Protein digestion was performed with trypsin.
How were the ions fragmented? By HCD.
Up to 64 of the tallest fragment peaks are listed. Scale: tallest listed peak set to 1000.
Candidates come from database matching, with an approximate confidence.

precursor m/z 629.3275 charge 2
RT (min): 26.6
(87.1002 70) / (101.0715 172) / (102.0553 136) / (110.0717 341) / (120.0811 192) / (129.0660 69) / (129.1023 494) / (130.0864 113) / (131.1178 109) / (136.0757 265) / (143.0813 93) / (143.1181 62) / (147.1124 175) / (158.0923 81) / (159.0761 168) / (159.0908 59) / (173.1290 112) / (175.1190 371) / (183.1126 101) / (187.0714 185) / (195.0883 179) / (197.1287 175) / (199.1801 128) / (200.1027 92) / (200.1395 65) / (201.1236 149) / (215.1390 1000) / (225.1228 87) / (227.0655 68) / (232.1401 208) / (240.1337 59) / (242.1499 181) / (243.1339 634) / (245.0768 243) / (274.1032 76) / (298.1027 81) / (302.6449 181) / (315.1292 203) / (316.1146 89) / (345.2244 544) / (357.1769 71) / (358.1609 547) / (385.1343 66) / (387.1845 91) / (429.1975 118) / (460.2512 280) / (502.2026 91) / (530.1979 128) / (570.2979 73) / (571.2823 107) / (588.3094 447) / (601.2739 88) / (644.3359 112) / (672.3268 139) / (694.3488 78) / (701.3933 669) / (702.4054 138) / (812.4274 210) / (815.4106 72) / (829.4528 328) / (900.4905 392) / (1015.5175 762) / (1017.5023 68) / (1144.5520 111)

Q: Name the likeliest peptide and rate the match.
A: LEDAQLQDLGR
Confidence in the match: very strong

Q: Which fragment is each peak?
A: [(101.0715, "imm(Q)"), (102.0553, "imm(E)"), (158.0923, "y1-NH3"), (159.0761, "int(DA-CO)"), (175.1190, "y1"), (187.0714, "int(DA)"), (200.1027, "int(AQ)"), (215.1390, "a2"), (225.1228, "b2-H2O"), (227.0655, "int(ED-H2O)"), (232.1401, "y2"), (242.1499, "int(QL)"), (243.1339, "b2"), (245.0768, "int(ED)"), (298.1027, "int(EDA-H2O)"), (315.1292, "int(DAQ)"), (316.1146, "int(EDA)"), (345.2244, "y3"), (357.1769, "int(LQD)"), (358.1609, "b3"), (429.1975, "b4"), (460.2512, "y4"), (570.2979, "y5-H2O"), (571.2823, "y5-NH3"), (588.3094, "y5"), (701.3933, "y6"), (812.4274, "y7-NH3"), (829.4528, "y7"), (900.4905, "y8"), (1015.5175, "y9"), (1144.5520, "y10")]

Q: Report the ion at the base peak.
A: The peak at m/z 215.1390 belongs to a2, i.e. the first 2 residues (LE), charge 1+, minus CO.

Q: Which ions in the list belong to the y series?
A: y1, y2, y3, y4, y5, y6, y7, y8, y9 and y10.